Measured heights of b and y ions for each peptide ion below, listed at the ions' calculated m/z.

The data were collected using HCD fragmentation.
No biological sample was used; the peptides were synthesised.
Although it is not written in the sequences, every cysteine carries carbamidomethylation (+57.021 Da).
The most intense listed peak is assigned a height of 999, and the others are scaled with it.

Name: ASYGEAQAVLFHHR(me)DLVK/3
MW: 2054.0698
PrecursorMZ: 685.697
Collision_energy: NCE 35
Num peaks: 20
147.1128 150 y(1)
159.0764 240 b(2)
359.2653 70 y(3)
533.3013 170 y(8)++
589.8433 230 y(9)++
639.3775 190 y(10)++
644.4090 170 y(5)
674.8961 430 y(11)++
738.9254 180 y(12)++
774.4439 539 y(13)++
781.4679 450 y(6)
838.9652 160 y(14)++
867.4759 999 y(15)++
918.5268 460 y(7)
949.0076 190 y(16)++
992.5236 130 y(17)++
1065.5952 539 y(8)
1178.6793 569 y(9)
1277.7477 190 y(10)
1348.7848 160 y(11)

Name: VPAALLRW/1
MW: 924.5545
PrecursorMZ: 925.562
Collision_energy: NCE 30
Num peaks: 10
197.1284 220 b(2)
205.0972 669 y(1)
268.1656 180 b(3)
339.2027 480 b(4)
361.1983 470 y(2)
452.2867 849 b(5)
565.3708 519 b(6)
587.3664 190 y(4)
721.4719 999 b(7)
826.4934 230 y(7)

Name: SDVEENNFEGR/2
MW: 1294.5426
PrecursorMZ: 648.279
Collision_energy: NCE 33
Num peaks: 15
175.1190 130 y(1)
203.0663 450 b(2)
232.1404 440 y(2)
302.1347 320 b(3)
361.1830 250 y(3)
431.1772 100 b(4)
508.2514 260 y(4)
560.2198 40 b(5)
622.2944 290 y(5)
674.2628 40 b(6)
736.3373 609 y(6)
865.3799 859 y(7)
994.4225 999 y(8)
1093.4908 190 y(9)
1208.5178 10 y(10)

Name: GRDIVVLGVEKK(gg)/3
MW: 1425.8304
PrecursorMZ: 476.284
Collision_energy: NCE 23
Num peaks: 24
261.1557 30 y(1)
271.1583 30 b(5)++
309.1845 80 y(4)++
320.6925 170 b(6)++
337.6952 100 y(5)++
377.2345 140 b(7)++
389.2507 40 y(2)
394.2372 280 y(6)++
405.7452 70 b(8)++
442.2408 50 b(4)
443.7715 40 y(7)++
455.2794 20 b(9)++
518.2933 240 y(3)
519.8007 10 b(10)++
541.3093 470 b(5)
617.3617 250 y(4)
640.3777 969 b(6)
674.3832 999 y(5)
685.4117 40 y(11)++
753.4617 130 b(7)
787.4672 270 y(6)
810.4832 150 b(8)
886.5356 40 y(7)
909.5516 10 b(9)